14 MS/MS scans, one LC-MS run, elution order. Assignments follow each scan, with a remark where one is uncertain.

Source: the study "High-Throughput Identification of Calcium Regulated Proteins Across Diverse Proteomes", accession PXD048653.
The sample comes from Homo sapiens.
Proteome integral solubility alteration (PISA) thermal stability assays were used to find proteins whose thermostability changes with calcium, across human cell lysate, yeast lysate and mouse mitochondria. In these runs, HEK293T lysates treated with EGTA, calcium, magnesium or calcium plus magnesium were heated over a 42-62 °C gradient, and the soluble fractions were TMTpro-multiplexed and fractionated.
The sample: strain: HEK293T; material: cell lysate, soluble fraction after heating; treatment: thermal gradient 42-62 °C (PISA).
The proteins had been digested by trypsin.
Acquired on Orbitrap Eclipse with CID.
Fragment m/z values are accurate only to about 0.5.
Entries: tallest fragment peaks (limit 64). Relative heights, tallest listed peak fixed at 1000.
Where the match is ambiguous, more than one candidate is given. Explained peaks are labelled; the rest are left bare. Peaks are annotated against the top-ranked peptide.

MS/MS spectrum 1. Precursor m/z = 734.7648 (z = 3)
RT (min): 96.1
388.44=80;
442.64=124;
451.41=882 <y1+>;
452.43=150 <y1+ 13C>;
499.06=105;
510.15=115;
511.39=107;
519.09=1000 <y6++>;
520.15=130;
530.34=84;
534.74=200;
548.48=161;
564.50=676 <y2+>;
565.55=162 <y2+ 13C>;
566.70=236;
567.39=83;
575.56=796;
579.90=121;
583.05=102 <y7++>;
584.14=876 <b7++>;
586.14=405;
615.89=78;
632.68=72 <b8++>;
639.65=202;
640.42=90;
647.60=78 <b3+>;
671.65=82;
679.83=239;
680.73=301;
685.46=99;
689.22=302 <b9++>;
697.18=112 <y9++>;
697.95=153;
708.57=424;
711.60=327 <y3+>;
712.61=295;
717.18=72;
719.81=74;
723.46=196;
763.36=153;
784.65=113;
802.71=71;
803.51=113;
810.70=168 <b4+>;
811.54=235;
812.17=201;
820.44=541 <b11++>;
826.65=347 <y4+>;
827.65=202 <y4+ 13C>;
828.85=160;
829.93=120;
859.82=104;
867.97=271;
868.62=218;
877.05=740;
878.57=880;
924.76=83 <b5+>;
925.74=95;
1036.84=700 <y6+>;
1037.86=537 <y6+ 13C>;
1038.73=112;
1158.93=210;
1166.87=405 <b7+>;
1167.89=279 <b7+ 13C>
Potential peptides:
* K[TMTpro]TLYNNQPIDFLK[TMTpro]	very likely, 95%

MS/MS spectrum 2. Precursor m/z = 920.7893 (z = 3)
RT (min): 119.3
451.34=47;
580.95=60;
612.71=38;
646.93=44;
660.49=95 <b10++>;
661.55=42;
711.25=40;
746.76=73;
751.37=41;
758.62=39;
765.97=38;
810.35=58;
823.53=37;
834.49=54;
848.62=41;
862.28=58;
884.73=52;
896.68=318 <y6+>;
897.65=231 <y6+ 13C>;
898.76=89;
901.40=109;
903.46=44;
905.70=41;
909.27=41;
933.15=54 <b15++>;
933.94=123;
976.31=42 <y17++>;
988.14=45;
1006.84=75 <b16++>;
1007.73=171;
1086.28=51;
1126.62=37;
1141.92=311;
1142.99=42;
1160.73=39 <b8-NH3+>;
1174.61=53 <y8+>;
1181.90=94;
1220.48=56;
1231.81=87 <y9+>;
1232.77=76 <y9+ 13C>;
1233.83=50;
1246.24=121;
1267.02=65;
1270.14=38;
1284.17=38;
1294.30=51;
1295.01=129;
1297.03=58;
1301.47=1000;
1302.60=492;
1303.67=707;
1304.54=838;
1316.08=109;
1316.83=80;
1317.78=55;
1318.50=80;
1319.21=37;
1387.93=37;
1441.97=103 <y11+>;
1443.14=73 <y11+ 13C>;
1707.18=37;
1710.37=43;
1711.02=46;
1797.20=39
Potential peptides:
* [TMTpro]-GTW[Dioxidation]ERPGGAAPLGYDFWYQPR	long shot, 30%

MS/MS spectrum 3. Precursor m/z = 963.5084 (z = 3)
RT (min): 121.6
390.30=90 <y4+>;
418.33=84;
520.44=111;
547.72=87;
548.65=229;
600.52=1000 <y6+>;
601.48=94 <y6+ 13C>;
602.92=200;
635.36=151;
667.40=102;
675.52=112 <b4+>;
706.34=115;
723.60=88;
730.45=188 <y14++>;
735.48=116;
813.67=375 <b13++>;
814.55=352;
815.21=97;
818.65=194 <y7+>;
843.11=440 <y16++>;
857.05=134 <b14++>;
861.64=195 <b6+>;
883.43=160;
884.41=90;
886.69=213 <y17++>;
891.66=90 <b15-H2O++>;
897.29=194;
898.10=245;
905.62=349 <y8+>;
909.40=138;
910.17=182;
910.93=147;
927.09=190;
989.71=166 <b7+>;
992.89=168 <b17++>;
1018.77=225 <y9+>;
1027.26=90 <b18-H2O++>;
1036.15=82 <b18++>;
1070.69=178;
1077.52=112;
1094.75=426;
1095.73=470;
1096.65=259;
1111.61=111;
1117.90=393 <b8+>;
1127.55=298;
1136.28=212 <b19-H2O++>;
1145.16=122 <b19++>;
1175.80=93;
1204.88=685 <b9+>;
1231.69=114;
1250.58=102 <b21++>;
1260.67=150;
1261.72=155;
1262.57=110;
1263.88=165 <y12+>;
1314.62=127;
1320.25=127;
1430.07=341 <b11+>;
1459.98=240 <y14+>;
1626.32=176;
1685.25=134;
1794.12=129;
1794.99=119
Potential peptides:
* [TMTpro]-IVSAGEQQSPQPVSSALSW[Dioxidation]PITGGR	very likely, 90%

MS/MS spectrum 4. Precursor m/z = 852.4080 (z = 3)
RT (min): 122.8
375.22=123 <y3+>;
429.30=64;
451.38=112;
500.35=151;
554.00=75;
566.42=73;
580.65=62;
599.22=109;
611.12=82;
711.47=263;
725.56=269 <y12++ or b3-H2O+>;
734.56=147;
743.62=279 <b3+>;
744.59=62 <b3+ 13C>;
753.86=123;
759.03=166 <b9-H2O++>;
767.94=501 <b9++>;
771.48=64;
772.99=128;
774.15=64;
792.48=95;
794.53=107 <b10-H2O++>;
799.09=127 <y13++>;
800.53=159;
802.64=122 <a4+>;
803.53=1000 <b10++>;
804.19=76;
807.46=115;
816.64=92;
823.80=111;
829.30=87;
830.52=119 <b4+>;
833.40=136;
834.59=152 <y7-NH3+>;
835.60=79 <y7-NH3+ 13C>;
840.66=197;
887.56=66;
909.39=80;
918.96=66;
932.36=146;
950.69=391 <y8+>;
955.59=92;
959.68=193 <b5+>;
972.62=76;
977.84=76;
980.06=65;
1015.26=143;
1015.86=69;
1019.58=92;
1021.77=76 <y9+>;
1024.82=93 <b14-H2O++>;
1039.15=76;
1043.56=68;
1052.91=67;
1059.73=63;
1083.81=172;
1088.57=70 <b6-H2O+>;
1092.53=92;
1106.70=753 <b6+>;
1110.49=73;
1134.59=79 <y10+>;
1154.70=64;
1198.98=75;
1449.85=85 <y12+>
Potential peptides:
* [TMTpro]-QYFSEM[Oxidation]PW[Dioxidation]LAVPYTDEAR	very likely, 90%

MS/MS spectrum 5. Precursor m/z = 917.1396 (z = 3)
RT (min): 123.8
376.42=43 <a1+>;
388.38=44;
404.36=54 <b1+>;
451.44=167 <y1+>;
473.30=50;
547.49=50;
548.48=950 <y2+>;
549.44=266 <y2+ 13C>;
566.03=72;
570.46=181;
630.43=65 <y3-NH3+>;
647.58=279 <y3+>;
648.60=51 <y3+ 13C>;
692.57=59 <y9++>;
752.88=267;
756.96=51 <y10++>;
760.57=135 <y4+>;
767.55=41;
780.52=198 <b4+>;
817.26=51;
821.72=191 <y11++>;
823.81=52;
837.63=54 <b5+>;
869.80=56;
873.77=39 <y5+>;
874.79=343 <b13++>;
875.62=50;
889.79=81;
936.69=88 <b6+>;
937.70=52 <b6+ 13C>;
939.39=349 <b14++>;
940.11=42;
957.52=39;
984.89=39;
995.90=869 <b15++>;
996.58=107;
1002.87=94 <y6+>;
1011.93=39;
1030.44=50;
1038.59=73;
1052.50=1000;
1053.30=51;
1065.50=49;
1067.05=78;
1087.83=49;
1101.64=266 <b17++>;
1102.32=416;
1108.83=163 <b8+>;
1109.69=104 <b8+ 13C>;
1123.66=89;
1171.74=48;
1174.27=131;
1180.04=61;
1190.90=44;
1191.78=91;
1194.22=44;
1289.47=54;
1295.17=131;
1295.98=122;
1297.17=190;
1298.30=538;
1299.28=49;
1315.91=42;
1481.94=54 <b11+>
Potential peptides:
* [TMTpro]-VTFQGVGDEEDEDEIIVPK[TMTpro] + a sodium ion in place of a proton (+21.982 Da) (site open)	very likely, 90%

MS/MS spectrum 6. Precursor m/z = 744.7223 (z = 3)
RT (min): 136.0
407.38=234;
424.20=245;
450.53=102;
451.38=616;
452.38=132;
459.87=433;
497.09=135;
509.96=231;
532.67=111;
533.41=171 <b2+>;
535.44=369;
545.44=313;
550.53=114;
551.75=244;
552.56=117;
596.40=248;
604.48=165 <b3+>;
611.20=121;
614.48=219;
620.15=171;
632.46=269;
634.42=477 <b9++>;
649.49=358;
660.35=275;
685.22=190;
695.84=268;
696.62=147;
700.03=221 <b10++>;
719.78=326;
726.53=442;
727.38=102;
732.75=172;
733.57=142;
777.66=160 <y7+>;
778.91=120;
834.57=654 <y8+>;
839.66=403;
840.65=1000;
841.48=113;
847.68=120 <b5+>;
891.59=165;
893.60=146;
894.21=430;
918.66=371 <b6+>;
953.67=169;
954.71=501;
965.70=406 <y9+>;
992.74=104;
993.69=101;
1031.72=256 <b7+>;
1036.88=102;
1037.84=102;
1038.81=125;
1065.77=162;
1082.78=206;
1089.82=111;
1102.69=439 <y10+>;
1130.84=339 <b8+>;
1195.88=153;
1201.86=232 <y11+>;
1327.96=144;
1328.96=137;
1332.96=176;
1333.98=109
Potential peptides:
* [TMTpro]-LDAENAIVHMGGQW[Trp->Kynurenin]LGGR	likely, 80%

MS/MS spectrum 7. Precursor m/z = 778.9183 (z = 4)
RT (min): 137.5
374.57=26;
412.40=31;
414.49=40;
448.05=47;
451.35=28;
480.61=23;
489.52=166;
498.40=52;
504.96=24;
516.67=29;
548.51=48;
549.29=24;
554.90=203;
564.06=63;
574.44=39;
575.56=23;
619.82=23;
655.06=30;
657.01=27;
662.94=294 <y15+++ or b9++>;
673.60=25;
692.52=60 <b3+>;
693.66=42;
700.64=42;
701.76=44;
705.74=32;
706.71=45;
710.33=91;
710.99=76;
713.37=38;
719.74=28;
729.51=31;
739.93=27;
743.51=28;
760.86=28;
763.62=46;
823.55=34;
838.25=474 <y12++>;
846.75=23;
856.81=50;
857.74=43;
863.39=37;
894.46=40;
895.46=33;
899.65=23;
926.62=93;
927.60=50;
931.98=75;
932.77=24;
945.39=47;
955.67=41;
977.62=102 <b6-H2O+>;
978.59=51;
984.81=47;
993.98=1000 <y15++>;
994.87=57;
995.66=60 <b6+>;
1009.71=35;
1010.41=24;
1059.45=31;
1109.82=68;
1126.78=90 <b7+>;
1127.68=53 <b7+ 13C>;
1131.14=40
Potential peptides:
* [TMTpro]-WSNMATMPTLPETQAGIK[TMTpro]EEIR selected as M+1	very likely, 90%

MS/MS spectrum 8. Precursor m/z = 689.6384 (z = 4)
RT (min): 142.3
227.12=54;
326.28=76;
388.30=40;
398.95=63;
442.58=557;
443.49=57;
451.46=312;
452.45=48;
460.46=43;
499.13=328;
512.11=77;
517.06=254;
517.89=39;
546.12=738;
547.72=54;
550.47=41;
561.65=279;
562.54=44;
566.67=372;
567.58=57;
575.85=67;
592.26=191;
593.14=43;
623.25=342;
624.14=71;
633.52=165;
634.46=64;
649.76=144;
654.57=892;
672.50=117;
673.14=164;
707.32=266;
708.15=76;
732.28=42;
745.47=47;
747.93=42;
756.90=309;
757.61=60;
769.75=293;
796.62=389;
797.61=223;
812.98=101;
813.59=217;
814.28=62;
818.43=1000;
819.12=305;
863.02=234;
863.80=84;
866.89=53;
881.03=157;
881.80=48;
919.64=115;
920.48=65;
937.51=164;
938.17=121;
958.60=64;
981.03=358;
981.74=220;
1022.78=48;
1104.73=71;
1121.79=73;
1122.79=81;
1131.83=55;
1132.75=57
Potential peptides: none found

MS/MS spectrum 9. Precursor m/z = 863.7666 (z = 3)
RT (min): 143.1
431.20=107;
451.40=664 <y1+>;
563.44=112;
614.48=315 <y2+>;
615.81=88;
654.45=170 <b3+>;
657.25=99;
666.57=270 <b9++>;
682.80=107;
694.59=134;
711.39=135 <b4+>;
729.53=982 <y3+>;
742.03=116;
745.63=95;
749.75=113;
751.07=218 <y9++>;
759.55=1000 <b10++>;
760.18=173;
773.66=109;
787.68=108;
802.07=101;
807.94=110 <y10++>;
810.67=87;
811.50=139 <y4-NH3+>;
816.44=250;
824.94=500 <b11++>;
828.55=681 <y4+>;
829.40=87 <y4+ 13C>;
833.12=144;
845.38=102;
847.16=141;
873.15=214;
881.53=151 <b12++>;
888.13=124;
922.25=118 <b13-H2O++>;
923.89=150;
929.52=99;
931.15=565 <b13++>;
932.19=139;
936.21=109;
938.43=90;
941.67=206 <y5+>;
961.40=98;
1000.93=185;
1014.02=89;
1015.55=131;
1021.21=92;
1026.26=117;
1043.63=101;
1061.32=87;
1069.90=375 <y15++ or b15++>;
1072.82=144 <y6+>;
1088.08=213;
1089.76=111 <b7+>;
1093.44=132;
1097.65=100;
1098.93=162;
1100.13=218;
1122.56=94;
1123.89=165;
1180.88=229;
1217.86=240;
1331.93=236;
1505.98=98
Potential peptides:
* [TMTpro]-FN[Deamidated]SGTYNNQWMIVDYK[TMTpro]	toss-up, 60%
* [TMTpro]-FNSGTYN[Deamidated]NQWMIVDYK[TMTpro]	long shot, 20%
* [TMTpro]-FNSGTYNN[Deamidated]QWMIVDYK[TMTpro]	long shot, 10%
Too few site-determining ions to place the modification firmly.

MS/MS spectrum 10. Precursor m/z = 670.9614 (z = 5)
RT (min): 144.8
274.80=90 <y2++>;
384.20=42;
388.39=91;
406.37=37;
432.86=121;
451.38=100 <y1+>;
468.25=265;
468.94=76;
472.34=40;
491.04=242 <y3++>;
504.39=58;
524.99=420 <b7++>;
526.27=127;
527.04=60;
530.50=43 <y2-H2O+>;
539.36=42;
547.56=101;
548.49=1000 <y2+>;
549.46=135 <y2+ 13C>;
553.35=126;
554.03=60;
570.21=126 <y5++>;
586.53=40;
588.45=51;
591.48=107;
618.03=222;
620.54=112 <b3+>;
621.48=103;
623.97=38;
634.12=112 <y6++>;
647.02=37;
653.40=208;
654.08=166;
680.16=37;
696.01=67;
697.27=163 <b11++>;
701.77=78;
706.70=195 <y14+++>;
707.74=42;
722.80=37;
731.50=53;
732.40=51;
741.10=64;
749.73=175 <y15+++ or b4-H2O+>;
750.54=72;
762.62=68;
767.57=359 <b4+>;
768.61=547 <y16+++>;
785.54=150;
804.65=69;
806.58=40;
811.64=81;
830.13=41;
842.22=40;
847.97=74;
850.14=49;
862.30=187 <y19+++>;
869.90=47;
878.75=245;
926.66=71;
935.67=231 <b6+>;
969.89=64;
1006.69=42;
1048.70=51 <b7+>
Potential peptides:
* [TMTpro]-SPMFPALGEASSDDDLFQSAK[TMTpro]PK[TMTpro]	near certain, 99%

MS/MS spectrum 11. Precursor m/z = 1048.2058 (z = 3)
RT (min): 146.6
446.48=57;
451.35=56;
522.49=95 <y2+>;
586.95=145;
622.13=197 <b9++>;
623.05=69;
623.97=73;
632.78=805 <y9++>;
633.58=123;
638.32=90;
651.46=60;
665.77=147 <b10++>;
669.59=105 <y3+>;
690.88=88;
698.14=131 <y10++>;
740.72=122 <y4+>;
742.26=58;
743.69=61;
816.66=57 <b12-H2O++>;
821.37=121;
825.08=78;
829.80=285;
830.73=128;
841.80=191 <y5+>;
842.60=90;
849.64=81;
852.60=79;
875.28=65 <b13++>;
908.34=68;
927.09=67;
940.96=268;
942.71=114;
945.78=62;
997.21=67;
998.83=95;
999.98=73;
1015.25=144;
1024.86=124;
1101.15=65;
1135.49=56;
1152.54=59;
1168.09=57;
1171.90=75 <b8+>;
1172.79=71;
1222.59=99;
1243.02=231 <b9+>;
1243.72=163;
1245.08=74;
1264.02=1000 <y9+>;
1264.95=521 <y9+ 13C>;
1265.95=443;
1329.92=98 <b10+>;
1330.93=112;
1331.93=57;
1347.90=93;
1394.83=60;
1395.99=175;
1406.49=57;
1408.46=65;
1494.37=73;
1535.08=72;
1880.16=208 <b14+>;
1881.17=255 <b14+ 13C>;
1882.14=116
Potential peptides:
* [TMTpro]-PNSNQVNLASC[Carbamidomethyl]C[Carbamidomethyl]VMPPDLTAFAK[TMTpro]	very likely, 90%

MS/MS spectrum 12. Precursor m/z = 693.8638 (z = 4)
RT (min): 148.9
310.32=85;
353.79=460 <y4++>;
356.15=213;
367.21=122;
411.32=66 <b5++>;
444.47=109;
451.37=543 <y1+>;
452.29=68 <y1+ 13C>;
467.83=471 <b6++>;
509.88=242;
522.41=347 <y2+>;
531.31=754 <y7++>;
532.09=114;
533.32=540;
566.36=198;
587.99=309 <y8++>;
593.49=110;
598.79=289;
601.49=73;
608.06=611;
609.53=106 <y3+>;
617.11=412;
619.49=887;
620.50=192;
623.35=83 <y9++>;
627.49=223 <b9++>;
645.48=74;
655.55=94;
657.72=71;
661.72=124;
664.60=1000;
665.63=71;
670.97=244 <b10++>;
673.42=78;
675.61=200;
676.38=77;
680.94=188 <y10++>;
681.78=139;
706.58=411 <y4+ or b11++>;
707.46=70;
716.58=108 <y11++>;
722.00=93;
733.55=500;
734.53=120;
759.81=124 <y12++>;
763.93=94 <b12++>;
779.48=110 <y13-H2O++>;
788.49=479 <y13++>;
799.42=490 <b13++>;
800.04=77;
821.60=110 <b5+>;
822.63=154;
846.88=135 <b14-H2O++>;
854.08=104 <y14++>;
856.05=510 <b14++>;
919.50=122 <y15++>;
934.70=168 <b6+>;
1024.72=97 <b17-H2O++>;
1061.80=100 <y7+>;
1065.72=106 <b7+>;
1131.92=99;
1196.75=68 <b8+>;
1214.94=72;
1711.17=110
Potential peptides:
* [TMTpro]-NGMTLLMMGSADALPEEPSAK[TMTpro] selected as M+1	near certain, 99%

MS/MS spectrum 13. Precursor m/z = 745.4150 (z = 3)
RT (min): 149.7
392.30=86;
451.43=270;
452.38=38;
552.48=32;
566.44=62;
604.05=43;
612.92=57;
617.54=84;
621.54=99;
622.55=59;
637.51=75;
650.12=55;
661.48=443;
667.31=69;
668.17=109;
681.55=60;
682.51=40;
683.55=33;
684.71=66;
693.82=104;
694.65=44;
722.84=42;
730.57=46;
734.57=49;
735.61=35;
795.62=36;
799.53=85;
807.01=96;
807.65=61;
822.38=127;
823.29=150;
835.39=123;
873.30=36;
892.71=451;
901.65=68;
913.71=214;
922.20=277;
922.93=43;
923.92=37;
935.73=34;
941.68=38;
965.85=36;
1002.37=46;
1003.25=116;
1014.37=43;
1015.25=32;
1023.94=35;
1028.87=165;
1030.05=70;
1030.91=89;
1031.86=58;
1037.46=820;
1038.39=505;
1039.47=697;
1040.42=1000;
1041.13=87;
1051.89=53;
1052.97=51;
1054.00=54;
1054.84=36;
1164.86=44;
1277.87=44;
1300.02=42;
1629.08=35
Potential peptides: unassigned

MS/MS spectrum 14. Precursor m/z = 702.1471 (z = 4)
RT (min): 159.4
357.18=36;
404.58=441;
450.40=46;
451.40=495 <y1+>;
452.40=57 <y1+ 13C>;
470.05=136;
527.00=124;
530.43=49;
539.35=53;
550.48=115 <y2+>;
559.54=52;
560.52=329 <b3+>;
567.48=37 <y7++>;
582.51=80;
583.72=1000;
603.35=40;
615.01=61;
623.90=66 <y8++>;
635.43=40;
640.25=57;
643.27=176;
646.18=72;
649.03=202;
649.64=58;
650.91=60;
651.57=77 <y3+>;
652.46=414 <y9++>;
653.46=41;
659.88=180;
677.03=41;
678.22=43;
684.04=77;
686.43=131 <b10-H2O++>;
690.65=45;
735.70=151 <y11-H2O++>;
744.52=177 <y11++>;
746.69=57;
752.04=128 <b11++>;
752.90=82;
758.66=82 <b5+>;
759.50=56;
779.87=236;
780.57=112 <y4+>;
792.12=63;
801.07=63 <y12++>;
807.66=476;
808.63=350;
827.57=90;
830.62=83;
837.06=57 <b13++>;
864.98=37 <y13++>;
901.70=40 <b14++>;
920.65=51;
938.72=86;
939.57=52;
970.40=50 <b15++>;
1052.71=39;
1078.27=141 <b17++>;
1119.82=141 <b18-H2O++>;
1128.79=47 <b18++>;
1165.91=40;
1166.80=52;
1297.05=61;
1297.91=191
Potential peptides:
* [TMTpro]-ALAPTW[Trp->Kynurenin]EQLALGLEHSETVK[TMTpro]	very likely, 85%